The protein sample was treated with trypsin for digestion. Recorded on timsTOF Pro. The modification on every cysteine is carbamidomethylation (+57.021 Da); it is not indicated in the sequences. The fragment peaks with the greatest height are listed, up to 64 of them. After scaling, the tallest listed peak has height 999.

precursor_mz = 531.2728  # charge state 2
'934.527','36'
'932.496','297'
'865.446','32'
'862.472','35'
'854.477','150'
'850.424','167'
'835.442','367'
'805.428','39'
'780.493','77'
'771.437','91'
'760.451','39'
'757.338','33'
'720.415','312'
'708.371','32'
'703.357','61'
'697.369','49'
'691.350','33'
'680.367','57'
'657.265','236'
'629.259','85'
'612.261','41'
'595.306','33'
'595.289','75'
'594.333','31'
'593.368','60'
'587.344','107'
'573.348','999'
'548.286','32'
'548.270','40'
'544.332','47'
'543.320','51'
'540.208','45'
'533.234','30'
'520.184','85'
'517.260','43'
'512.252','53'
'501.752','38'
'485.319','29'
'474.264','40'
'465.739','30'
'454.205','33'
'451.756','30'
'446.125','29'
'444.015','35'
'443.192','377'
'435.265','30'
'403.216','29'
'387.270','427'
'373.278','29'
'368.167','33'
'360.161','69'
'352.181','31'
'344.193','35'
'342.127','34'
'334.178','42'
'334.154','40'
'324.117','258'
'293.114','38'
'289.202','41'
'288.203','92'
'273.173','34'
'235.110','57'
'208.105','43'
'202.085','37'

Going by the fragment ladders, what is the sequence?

Precursor m/z = 531.2728, charge = 2+, neutral mass = 1060.531 Da.

The y ladder begins at 19.018 (water plus a proton) and is read from the C-terminus:
y2 288.203: +269.185 = possibly L/I + R (order not shown)
y3 387.270: +99.067 = V
y4 573.348: +186.078 = W
y5 720.415: +147.067 = F
y6 835.442: +115.027 = D
y7 932.496: +97.054 = P
Intact peptide (MH+) less the final y ion: 129.04 = E

Putting the steps together: EPDFWV[269.185 Da]. This is not a full sequence.

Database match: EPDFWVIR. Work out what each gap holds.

The gap of 269.185 is IR, calculated 269.185.
Its calculated mass is 1060.534 Da, and the precursor gives 1060.531.

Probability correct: 0.99
Ions assigned: y2 (288.20), y3 (387.27), y4 (573.35), y5 (720.42), y6 (835.44), y7 (932.50), b3 (342.13), b3-H2O (324.12), b5-H2O (657.27), internal FW (334.15)